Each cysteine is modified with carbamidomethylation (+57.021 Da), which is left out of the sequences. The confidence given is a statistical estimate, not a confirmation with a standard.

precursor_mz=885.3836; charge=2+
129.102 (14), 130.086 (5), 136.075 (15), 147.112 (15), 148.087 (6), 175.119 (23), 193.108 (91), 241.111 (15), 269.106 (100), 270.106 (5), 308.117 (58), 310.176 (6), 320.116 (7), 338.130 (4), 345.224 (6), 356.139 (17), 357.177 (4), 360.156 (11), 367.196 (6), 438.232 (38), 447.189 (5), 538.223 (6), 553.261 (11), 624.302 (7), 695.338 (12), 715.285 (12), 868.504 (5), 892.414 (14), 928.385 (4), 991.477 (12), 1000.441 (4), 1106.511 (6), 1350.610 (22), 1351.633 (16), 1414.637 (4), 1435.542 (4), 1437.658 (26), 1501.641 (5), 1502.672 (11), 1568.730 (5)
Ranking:
1. HMSPFDVNM(ox)AADAGYK (prob. 99%)
PTMs: oxidation on M9
Precursor error: -1.3 ppm
Matched intensity: 58%
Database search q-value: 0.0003
Precursor neutral mass: 1768.753 Da
Fragment annotation:
269.106 b2
438.232 y4
1437.658 y14-CH4SO
356.139 b3
147.112 y1
136.075 Y immonium
241.111 a2
129.102 y1-H2O
892.414 y9-CH4SO
715.285 b6
695.338 y7
991.477 y10-CH4SO
360.156 internal PFD
553.261 y5
624.302 y6
1106.511 y11-CH4SO
367.196 y3
538.223 b9^2
310.176 y2
130.086 y1-NH3
1501.641 y14
447.189 internal SPFD
1414.637 y13
928.385 b8
338.130 b3-H2O

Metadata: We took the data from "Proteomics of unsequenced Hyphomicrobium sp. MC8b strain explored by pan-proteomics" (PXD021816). The specimen is from Hyphomicrobium sp. MC8b. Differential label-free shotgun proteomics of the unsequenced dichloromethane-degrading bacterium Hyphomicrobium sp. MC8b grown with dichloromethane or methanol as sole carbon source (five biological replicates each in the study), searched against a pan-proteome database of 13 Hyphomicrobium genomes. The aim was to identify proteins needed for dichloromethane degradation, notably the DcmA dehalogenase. Experimental condition: strain: MC8b; material: cells; medium: mineral minimal medium; time: exponential phase; genome: PRJEB40967. The protein sample was treated with trypsin for digestion. MS instrument: Q Exactive HF.